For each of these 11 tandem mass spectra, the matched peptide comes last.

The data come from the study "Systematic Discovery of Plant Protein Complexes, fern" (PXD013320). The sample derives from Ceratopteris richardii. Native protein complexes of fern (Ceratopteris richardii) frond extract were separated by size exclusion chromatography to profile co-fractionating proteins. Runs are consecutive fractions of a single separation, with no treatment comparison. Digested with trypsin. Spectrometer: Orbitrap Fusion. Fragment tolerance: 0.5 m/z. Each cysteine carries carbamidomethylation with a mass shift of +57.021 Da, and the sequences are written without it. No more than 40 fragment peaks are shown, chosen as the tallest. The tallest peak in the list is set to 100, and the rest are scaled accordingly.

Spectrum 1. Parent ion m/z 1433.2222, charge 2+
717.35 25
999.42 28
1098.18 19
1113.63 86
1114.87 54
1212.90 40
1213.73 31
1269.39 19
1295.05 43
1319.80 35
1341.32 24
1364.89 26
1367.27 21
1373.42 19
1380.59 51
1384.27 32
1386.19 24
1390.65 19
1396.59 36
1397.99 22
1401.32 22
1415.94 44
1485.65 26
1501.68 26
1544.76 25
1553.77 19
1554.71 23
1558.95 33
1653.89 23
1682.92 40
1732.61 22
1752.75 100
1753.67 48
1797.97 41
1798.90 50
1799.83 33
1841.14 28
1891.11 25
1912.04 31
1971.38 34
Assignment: GGIWSEPEVIDEEPDVPLWNPVLFK
Posterior probability: 90%
Elemental formula: C135H197N29O40
Matched intensity: 41%
Bonds covered: 7 of 24
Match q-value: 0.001
Taxon: Ceratopteris richardii
Peak assignments: 717.35 is y6, 1113.63 is y9, 1212.90 is y10, 1553.77 is y13, 1682.92 is y14, 1797.97 is y15, 1319.80 is y22 2+, 1653.89 is b15, 1752.75 is b16, 1367.27 is y23-H2O 2+, 1213.73 is y10 M+1, 1753.67 is b16 M+1, 1798.90 is y15 M+1

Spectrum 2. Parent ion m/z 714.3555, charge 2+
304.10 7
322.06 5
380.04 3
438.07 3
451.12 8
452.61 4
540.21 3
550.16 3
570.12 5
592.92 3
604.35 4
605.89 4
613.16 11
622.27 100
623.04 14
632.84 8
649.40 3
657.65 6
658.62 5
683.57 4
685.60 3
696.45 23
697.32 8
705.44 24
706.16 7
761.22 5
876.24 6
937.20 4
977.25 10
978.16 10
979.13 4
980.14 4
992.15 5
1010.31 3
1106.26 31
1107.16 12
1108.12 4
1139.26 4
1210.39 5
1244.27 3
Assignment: LAHETDETIEAAK
Posterior probability: 99%
Elemental formula: C60H98N16O24
Matched intensity: 64%
Bonds covered: 9 of 12
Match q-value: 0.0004
Taxon: Ceratopteris richardii
Peak assignments: 761.22 is y7, 876.24 is y8, 977.25 is y9, 1106.26 is y10, 622.27 is y11 2+, 657.65 is y12 2+, 322.06 is b3, 451.12 is b4, 1010.31 is b9, 1139.26 is b10, 1210.39 is b11, 613.16 is y11-H2O 2+, 304.10 is b3-H2O, 992.15 is b9-H2O, 705.44 is precursor-H2O 2+, 1107.16 is y10 M+1

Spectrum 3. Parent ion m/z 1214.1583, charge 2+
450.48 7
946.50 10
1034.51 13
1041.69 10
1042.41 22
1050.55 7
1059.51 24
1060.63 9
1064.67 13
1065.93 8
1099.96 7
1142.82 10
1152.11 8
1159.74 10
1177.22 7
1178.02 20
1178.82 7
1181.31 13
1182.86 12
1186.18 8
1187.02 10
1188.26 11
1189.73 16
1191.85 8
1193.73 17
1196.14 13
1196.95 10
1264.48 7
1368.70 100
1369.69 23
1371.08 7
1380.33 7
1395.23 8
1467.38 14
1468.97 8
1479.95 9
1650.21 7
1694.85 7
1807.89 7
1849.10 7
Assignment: LETFEINLVPEPVFDVPVLEK
Posterior probability: 90%
Elemental formula: C115H179N23O34
Matched intensity: 39%
Bonds covered: 4 of 20
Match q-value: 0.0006
Taxon: Ceratopteris richardii
Peak assignments: 946.50 is y8, 1368.70 is y12, 1694.85 is y15, 1807.89 is y16, 1059.51 is b9, 1042.41 is b9-NH3 or y18 2+, 1060.63 is b9 M+1, 1369.69 is y12 M+1

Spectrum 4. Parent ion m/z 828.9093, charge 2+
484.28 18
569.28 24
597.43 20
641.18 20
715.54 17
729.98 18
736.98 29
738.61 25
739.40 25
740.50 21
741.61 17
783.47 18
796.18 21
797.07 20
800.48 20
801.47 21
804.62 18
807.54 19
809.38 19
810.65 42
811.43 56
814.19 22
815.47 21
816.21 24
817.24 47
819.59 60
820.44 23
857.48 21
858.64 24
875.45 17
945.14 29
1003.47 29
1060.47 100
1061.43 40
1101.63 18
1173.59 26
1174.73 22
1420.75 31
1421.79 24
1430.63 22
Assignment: LIADALGYQFTDSDK
Posterior probability: 90%
Elemental formula: C74H113N17O26
Matched intensity: 33%
Bonds covered: 4 of 14
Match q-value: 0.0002
Taxon: Ceratopteris richardii
Peak assignments: 1003.47 is y8, 1060.47 is y9, 1173.59 is y10, 1430.63 is y13, 484.28 is b5, 597.43 is b6, 569.28 is a6, 819.59 is precursor-H2O 2+, 1061.43 is y9 M+1, 1174.73 is y10 M+1

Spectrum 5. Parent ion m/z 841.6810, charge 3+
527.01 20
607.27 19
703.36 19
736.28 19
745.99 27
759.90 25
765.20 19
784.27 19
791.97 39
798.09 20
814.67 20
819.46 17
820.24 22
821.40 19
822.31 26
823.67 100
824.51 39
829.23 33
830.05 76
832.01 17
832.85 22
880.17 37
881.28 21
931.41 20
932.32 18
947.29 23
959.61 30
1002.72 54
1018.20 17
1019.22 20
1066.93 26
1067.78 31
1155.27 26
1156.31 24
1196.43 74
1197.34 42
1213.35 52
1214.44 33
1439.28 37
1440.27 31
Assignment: VYQQSGTGPSSSDEDDDDLHEEL
Posterior probability: 90%
Elemental formula: C102H151N27O48
Matched intensity: 27%
Bonds covered: 8 of 22
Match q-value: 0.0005
Taxon: Ceratopteris richardii
Peak assignments: 527.01 is y4, 759.90 is y13 2+, 880.17 is y16 2+, 959.61 is y18 2+, 1002.72 is y19 2+, 1066.93 is y20 2+, 1067.78 is b20 2+, 1196.43 is b22 2+, 703.36 is b14-H2O 2+, 736.28 is a7

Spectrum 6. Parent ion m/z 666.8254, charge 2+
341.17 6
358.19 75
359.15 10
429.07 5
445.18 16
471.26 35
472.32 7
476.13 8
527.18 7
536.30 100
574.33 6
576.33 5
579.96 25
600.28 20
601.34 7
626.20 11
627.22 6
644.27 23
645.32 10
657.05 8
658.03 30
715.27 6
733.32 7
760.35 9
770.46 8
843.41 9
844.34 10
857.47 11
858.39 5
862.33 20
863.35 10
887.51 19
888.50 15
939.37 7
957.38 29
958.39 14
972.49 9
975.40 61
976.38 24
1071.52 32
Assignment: SSWDSVAEIPNK
Posterior probability: 99%
Elemental formula: C58H89N15O21
Matched intensity: 66%
Bonds covered: 7 of 11
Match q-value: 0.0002
Taxon: Ceratopteris richardii
Peak assignments: 358.19 is y3, 471.26 is y4, 600.28 is y5, 770.46 is y7, 857.47 is y8, 429.07 is y8 2+, 972.49 is y9, 579.96 is y10 2+, 476.13 is b4, 733.32 is b7, 862.33 is b8, 975.40 is b9, 341.17 is y3-NH3, 644.27 is b6-H2O, 715.27 is b7-H2O, 844.34 is b8-H2O, 957.38 is b9-H2O, 658.03 is precursor-H2O 2+, 359.15 is y3 M+1, 472.32 is y4 M+1, 601.34 is y5 M+1, 645.32 is b6-H2O M+1, 858.39 is y8 M+1, 863.35 is b8 M+1, 958.39 is b9-H2O M+1, 976.38 is b9 M+1

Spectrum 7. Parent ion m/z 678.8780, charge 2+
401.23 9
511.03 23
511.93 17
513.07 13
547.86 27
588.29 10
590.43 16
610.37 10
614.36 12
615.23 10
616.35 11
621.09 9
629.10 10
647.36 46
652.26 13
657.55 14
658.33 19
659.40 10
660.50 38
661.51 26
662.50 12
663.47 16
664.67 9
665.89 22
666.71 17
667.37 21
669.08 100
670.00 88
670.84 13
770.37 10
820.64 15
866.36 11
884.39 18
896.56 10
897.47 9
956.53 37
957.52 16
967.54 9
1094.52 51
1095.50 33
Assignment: GIETPVAVVTGASR
Posterior probability: 90%
Elemental formula: C58H101N17O20
Matched intensity: 11%
Bonds covered: 4 of 13
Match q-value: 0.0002
Taxon: Ceratopteris richardii
Peak assignments: 590.43 is y6, 956.53 is y10, 401.23 is b4, 866.36 is b9, 967.54 is b10, 957.52 is y10 M+1

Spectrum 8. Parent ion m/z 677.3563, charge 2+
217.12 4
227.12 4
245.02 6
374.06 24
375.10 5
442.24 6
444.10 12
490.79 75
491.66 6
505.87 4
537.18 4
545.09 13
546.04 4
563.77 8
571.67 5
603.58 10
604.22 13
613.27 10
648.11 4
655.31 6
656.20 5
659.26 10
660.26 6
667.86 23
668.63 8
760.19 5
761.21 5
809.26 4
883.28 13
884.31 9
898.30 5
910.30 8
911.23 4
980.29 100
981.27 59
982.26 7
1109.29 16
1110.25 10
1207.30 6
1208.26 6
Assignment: FPEPPLQTPAEK
Posterior probability: 99%
Elemental formula: C63H96N14O19
Matched intensity: 76%
Bonds covered: 7 of 11
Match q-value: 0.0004
Taxon: Ceratopteris richardii
Peak assignments: 444.10 is y4, 545.09 is y5, 883.28 is y8, 442.24 is y8 2+, 980.29 is y9, 490.79 is y9 2+, 1109.29 is y10, 603.58 is y11 2+, 245.02 is b2, 374.06 is b3, 809.26 is b7, 910.30 is b8, 1207.30 is b11, 655.31 is y6-H2O, 227.12 is b2-H2O, 217.12 is a2, 375.10 is b3 M+1, 546.04 is y5 M+1, 884.31 is y8 M+1, 911.23 is b8 M+1, 981.27 is y9 M+1, 1110.25 is y10 M+1, 1208.26 is b11 M+1

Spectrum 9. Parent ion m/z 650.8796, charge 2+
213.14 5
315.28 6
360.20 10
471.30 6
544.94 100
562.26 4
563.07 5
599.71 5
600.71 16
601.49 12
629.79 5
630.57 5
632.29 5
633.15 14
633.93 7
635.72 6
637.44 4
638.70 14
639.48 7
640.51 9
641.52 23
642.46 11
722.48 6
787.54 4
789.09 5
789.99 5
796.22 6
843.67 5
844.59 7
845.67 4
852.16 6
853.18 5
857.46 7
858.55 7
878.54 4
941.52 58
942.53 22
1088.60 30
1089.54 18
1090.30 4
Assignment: VLFPDQLILDK
Posterior probability: 90%
Elemental formula: C62H101N13O17
Matched intensity: 52%
Bonds covered: 3 of 10
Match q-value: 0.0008
Taxon: Ceratopteris richardii
Peak assignments: 844.59 is y7, 941.52 is y8, 1088.60 is y9, 544.94 is y9 2+, 213.14 is b2, 360.20 is b3, 845.67 is y7 M+1, 942.53 is y8 M+1, 1089.54 is y9 M+1

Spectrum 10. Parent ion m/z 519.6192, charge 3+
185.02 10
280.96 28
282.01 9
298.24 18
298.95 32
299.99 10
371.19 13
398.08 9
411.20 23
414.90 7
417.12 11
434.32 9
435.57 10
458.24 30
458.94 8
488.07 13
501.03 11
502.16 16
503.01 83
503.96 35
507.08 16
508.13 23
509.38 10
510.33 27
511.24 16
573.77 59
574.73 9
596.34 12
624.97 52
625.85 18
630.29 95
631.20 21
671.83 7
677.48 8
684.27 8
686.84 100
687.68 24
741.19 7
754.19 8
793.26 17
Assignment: ALILLYETAHAEGR
Posterior probability: 90%
Elemental formula: C70H113N19O21
Matched intensity: 40%
Bonds covered: 5 of 13
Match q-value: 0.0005
Taxon: Ceratopteris richardii
Peak assignments: 741.19 is y7, 371.19 is y7 2+, 435.57 is y8 2+, 573.77 is y10 2+, 630.29 is y11 2+, 686.84 is y12 2+, 458.24 is y12 3+, 185.02 is b2, 298.24 is b3, 411.20 is b4

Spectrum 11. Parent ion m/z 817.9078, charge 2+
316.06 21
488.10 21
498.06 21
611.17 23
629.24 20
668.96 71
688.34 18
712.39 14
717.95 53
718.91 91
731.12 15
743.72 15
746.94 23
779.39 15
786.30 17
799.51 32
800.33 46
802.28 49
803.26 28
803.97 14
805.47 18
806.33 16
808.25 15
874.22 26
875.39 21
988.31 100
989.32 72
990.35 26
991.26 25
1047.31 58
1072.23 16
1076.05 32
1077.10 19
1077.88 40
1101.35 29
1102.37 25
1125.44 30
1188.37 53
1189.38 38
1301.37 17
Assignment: EGM(ox)LSIWNEADIIK
Posterior probability: 99%
Elemental formula: C72H115N17O24S
Matched intensity: 37%
Bonds covered: 7 of 13
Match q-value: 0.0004
Taxon: Ceratopteris richardii
Peak assignments: 488.10 is y4, 688.34 is y6, 802.28 is y7, 988.31 is y8, 1101.35 is y9, 1188.37 is y10, 1301.37 is y11, 629.24 is b6-H2O, 803.26 is y7 M+1, 989.32 is y8 M+1, 1102.37 is y9 M+1, 1189.38 is y10 M+1